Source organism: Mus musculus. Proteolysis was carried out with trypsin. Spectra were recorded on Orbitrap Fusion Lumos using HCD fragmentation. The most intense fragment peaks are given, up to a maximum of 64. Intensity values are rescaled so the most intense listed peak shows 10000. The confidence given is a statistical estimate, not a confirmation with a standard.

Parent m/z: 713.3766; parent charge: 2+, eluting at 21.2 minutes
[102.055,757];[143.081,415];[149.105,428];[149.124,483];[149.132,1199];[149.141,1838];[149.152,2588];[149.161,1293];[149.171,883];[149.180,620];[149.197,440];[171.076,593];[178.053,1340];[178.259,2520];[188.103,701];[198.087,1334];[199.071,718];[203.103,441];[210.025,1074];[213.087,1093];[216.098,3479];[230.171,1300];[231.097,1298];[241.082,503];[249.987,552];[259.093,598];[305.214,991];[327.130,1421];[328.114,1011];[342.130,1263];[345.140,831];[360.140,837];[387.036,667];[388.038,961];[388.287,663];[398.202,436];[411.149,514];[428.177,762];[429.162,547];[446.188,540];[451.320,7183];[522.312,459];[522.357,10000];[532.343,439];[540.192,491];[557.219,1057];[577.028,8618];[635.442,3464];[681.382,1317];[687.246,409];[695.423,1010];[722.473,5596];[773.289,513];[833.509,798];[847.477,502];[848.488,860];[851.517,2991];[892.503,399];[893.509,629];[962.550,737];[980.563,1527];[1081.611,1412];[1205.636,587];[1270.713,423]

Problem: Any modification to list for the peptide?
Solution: Yes, the following: a TMTpro tag on K10.

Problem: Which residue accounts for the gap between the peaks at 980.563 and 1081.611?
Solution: A residue mass of 101.048, that of threonine (T), matches the observed gap of 101.048.

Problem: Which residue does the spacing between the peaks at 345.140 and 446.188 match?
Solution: The match is threonine (T): gap 101.048, residue mass 101.048.

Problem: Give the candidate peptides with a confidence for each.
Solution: NTETEESLAK[TMTpro] 0.99

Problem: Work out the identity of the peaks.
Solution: immonium E 102.055 | a2 188.103 | b2-H2O 198.087 | b2-NH3 199.071 | int TE-CO 203.103 | int TE-H2O 213.087 | b2 216.098 | int TE 231.097 | int EE-H2O 241.082 | int EE 259.093 | whole tag 305.214 | b3-H2O 327.130 | b3-NH3 328.114 | int ETE-H2O 342.130 | b3 345.140 | int ETE 360.140 | b4-H2O 428.177 | b4-NH3 429.162 | b4 446.188 | y1 451.320 | y2 522.357 | b5-H2O 557.219 | y3 635.442 | b6-NH3 687.246 | y4 722.473 | b7-H2O 773.289 | y5-H2O 833.509 | y5 851.517 | y6-H2O 962.550 | y6 980.563 | y7 1081.611